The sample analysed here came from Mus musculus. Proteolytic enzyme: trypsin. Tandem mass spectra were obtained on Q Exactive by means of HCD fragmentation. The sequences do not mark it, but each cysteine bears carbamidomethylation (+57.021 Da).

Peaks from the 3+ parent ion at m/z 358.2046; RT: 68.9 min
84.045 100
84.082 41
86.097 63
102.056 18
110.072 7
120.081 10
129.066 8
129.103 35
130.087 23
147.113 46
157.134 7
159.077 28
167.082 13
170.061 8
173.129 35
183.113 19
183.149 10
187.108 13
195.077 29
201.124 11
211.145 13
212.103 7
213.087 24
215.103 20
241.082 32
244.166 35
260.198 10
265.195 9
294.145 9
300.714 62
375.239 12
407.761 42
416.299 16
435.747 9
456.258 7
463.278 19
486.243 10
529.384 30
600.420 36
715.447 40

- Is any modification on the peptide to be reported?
  No reportable modification.

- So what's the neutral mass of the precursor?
  1071.592 Da, where the mass equals 3 times (m/z − 1.00728).

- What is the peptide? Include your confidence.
  EEVDALRLK, confident

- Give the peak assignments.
  84.045  immonium E-H2O
86.097  immonium L/I
300.714  y5²⁺
147.113  y1
407.761  y7²⁺
84.082  immonium K-NH3
715.447  y6
600.420  y5
129.103  y1-H2O
241.082  b2-H2O
529.384  y4
130.087  y1-NH3
215.103  int. VD
463.278  y8-H2O²⁺
102.056  a1
416.299  y3
187.108  int. VD-CO
260.198  y2
265.195  y4²⁺
456.258  int. DALR